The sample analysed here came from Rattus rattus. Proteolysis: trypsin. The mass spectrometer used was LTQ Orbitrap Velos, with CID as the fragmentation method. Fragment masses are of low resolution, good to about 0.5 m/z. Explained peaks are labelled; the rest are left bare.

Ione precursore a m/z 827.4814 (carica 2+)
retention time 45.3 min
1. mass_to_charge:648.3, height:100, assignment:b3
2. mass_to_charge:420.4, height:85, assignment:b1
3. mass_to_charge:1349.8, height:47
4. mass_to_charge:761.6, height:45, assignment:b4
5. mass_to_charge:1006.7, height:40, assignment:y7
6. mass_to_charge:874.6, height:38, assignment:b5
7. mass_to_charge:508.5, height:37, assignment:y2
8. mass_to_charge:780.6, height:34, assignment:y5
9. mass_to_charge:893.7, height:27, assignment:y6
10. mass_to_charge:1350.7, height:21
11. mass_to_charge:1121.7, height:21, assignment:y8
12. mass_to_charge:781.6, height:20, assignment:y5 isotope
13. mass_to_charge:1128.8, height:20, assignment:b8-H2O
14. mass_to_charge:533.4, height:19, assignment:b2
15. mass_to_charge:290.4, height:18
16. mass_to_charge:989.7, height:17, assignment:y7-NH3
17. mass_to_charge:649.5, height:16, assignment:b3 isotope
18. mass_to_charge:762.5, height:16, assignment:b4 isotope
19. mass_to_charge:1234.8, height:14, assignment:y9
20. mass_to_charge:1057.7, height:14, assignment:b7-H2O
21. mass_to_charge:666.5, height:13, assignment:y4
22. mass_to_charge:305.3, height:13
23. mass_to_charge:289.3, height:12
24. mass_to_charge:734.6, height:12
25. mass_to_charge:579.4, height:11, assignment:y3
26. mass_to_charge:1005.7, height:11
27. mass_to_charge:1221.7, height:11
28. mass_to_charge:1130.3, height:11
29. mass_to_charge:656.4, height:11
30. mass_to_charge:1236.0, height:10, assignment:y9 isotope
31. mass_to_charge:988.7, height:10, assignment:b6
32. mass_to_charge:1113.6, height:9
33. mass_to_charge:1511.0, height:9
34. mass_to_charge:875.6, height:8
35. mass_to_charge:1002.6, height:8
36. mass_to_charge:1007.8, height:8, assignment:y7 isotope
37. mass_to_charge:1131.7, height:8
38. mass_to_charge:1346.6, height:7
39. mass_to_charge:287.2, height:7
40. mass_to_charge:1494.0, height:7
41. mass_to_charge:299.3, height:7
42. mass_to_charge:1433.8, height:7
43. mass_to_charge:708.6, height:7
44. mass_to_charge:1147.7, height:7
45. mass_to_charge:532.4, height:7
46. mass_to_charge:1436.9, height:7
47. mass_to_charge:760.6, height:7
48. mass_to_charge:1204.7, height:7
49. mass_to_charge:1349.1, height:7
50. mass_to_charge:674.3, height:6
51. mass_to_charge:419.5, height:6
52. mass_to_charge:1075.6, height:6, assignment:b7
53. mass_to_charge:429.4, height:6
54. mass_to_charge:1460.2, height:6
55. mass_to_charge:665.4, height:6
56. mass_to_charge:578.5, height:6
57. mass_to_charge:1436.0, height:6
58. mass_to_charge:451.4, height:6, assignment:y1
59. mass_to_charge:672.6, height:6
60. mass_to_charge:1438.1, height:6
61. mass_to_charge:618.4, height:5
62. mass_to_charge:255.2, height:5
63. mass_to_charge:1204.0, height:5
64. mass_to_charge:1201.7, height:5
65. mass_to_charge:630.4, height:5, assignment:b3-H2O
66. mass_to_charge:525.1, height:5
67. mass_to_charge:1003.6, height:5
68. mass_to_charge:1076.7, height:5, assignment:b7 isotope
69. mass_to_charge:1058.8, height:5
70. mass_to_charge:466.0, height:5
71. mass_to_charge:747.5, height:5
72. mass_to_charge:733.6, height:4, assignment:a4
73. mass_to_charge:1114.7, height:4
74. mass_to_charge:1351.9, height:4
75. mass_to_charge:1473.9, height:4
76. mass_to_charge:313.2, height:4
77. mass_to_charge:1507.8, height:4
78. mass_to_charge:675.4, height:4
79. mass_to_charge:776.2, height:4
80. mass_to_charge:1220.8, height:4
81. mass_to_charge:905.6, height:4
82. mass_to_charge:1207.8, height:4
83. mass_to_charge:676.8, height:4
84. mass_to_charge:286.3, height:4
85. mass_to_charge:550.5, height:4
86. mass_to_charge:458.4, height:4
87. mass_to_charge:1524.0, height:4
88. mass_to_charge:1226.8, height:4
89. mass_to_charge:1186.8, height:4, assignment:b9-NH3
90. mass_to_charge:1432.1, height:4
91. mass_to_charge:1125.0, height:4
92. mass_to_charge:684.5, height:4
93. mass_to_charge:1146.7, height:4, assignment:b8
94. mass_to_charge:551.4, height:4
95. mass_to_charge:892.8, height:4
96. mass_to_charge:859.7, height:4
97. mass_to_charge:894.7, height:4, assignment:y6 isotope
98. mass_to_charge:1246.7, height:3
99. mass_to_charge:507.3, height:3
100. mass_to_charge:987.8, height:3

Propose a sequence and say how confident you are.
1. [iTRAQ8plex]-DIDILNSAGK[iTRAQ8plex] (0.99)

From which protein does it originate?
SWI/SNF related, matrix associated, actin dependent regulator of chromatin, subfamily a, member 5 (Smarca5, A0A8I5ZQQ5, Rattus norvegicus), residues 430 to 439.

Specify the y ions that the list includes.
y1, y2, y3, y4, y5, y6, y7, y8 and y9.

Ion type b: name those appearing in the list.
b1, b2, b3, b4, b5, b6, b7 and b8.

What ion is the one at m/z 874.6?
The peak at m/z 874.6 is the ion b5, which here means the first 5 residues (DIDIL), charge 1+.